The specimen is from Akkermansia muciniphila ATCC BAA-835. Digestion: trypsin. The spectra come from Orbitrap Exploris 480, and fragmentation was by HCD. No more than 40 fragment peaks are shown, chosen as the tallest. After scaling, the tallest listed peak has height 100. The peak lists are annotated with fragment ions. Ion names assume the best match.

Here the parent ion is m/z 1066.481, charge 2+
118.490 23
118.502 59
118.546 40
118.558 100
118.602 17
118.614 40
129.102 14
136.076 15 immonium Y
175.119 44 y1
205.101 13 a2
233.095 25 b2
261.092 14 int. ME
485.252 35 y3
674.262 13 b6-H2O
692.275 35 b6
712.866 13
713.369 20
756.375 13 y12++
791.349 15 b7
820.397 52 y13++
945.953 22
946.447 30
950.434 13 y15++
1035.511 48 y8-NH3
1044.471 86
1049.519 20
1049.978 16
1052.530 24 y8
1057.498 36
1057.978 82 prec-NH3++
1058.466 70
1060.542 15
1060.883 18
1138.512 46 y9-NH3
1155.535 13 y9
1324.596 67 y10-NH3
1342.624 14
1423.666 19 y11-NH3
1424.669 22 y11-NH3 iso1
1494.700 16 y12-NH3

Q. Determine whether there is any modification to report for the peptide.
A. No, nothing to report.

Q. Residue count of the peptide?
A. Residues: 17.

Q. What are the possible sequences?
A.
- TMMEQAVWCPANREYFR (99%)

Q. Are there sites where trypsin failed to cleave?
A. No cut occurred after R13, so the count is 1.

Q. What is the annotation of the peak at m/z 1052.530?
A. You are looking at y8 at m/z 1052.530, which corresponds to the last 8 residues (PANREYFR), charge 1+.

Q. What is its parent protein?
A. L-fucose isomerase (fucI, B2UN39), residues 425 to 441.

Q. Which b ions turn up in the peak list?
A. b2, b6 and b7.